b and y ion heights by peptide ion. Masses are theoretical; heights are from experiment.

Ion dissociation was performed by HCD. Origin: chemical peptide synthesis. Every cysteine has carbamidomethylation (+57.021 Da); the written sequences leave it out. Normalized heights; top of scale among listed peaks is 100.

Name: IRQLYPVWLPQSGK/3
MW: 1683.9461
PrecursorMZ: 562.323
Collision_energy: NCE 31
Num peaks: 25
147.113 2 y1
204.134 1 y2
256.171 1 b4++
258.642 6 y5++
270.192 1 b2
291.166 12 y3
315.184 3 y6++
337.703 8 b5++
386.229 19 b6++
398.251 4 b3
408.224 1 y7++
419.225 3 y4
435.763 1 b7++
506.285 6 y9++
511.335 21 b4
516.278 100 y5
528.803 5 b8++
585.345 1 b9++
629.362 16 y6
674.398 49 b5
815.441 29 y7
870.520 21 b7
914.509 4 y8
1011.562 5 y9
1056.599 8 b8

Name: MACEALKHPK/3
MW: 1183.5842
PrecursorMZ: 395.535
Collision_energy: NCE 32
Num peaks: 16
147.113 21 y1
203.085 8 b2
244.166 100 y2
311.705 1 y5++
347.224 3 y6++
363.116 4 b3
381.224 32 y3
411.745 3 y7++
491.761 36 y8++
492.158 2 b4
509.319 16 y4
527.279 39 y9++
622.404 15 y5
693.441 29 y6
822.483 32 y7
982.514 1 y8

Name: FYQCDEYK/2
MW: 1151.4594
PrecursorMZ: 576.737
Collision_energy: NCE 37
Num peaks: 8
147.113 56 y1
310.176 100 y2
311.139 13 b2
439.219 27 y3
554.246 37 y4
714.276 79 y5
842.335 53 y6
1005.398 40 y7

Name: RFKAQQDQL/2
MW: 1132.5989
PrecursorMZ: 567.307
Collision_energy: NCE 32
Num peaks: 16
132.102 10 y1
260.160 13 y2
304.177 22 b2
316.187 5 b5++
375.187 6 y3
380.217 19 b6++
432.272 28 b3
437.730 100 b7++
501.759 32 b8++
503.246 3 y4
503.309 22 b4
631.367 40 b5
759.426 43 b6
830.437 3 y7
874.453 90 b7
1002.512 10 b8

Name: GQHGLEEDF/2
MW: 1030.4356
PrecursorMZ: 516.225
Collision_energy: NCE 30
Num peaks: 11
166.086 100 y1
186.087 2 b2
281.113 41 y2
323.146 14 b3
376.172 5 b7++
380.168 15 b4
433.686 13 b8++
493.252 26 b5
622.294 40 b6
751.337 34 b7
866.364 55 b8

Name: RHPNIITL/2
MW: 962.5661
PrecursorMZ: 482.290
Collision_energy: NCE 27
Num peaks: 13
132.102 14 y1
233.150 73 y2
253.135 30 b4++
294.167 19 b2
309.677 95 b5++
346.234 3 y3
366.219 24 b6++
416.743 34 b7++
505.263 24 b4
618.347 100 b5
670.413 3 y6
731.431 94 b6
832.479 12 b7

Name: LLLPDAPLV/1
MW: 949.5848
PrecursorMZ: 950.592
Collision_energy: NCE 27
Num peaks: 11
227.175 6 b2
328.223 31 y3
340.259 4 b3
399.260 9 y4
437.312 2 b4
552.339 2 b5
611.340 100 y6
623.376 47 b6
720.429 5 b7
724.424 27 y7
833.513 7 b8

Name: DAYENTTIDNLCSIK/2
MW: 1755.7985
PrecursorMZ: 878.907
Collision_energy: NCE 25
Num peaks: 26
147.113 19 y1
187.071 9 b2
260.197 6 y2
347.229 24 y3
350.135 46 b3
479.177 30 b4
507.260 32 y4
593.220 12 b5
620.344 11 y5
639.822 3 y11++
694.268 22 b6
704.343 7 y12++
734.387 21 y6
785.875 17 y13++
795.316 7 b7
849.413 100 y7
908.400 5 b8
962.498 62 y8
1023.427 1 b9
1063.545 88 y9
1164.593 50 y10
1250.554 7 b11
1278.636 74 y11
1407.678 33 y12
1410.584 2 b12
1570.742 2 y13

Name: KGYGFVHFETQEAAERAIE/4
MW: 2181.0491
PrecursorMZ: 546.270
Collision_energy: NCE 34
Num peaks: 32
136.074 9 Imm-Y
148.060 100 y1
186.124 4 b2
261.145 7 y2
344.685 3 y6++
349.187 3 b3
380.203 2 y7++
395.206 21 b7++
406.208 2 b4
468.740 13 b8++
488.283 14 y4
533.261 42 b9++
553.277 6 b5
583.785 37 b10++
611.964 6 y16+++
617.325 38 y5
617.632 16 b16+++
641.311 14 b17+++
647.814 34 b11++
652.345 12 b6
679.006 2 b18+++
688.362 85 y6
712.336 30 b12++
747.854 5 b13++
759.400 27 y7
789.404 11 b7
888.442 8 y8
925.945 1 b16++
936.473 2 b8
961.463 3 b17++
1065.515 3 b9
1166.563 1 b10

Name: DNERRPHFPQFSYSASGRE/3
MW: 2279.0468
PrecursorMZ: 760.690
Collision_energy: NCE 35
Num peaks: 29
148.060 91 y1
181.095 9 y3++
230.077 22 b2
304.162 12 y2
336.165 34 b5++
361.183 16 y3
448.215 25 y4
453.220 50 b7++
515.221 16 b4
519.252 47 y5
526.755 31 b8++
575.281 19 b9++
606.284 91 y6
614.783 72 y11++
639.310 50 b10++
671.322 25 b5
712.845 22 b11++
756.361 38 b12++
769.348 53 y7
805.373 16 y14++
837.892 19 b13++
856.380 100 y8
881.408 28 b14++
883.424 25 y15++
960.443 19 b16++
961.474 19 y16++
1003.448 97 y9
1131.506 31 y10
1228.559 94 y11

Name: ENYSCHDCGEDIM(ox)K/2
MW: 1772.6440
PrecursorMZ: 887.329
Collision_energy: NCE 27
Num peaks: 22
147.113 37 y1
244.093 66 b2
294.148 99 y2
407.156 12 b3
407.232 62 y3
522.259 34 y4
640.739 12 y10++
684.255 79 y11++
708.323 13 y6
765.786 68 y12++
814.277 11 b13++
822.808 36 y13++
868.354 41 y7
906.305 37 b7
983.381 45 y8
1066.335 14 b8
1120.440 51 y9
1252.399 49 b10
1280.470 19 y10
1367.426 100 b11
1480.510 53 b12
1627.546 19 b13

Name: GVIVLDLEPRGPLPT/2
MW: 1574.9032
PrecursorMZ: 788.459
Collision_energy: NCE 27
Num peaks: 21
157.097 6 b2
217.118 80 y2
270.181 100 b3
369.250 62 b4
482.334 16 b5
484.277 5 y5
597.361 12 b6
604.338 1 y11++
640.378 2 y6
653.872 2 y12++
710.445 7 b7
737.430 79 y7
839.487 6 b8
866.473 23 y8
979.557 18 y9
1092.641 2 b10
1094.584 39 y10
1149.663 1 b11
1207.668 31 y11
1306.737 11 y12
1359.799 19 b13

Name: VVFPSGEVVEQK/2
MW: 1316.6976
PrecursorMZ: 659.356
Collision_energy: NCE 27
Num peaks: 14
147.113 2 y1
199.144 59 b2
275.171 4 y2
346.213 12 b3
404.214 3 y3
486.753 73 y9++
503.282 4 y4
560.288 100 y10++
602.351 3 y5
716.361 2 b7
788.415 5 y7
875.447 11 y8
972.500 56 y9
1119.568 16 y10

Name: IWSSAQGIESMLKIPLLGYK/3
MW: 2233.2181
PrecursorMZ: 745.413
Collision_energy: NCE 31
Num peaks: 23
147.113 6 y1
300.171 42 b2
310.176 6 y2
367.198 18 y3
387.203 5 b3
480.282 8 y4
631.881 4 y11++
690.419 49 y6
696.402 9 y12++
752.944 3 y13++
781.455 21 y14++
803.503 15 y7
845.484 15 y15++
881.003 14 y16++
924.519 22 y17++
931.598 14 y8
968.035 100 y18++
1044.682 9 y9
1061.074 14 y19++
1175.722 5 y10
1262.754 10 y11
1391.797 12 y12
1561.902 4 y14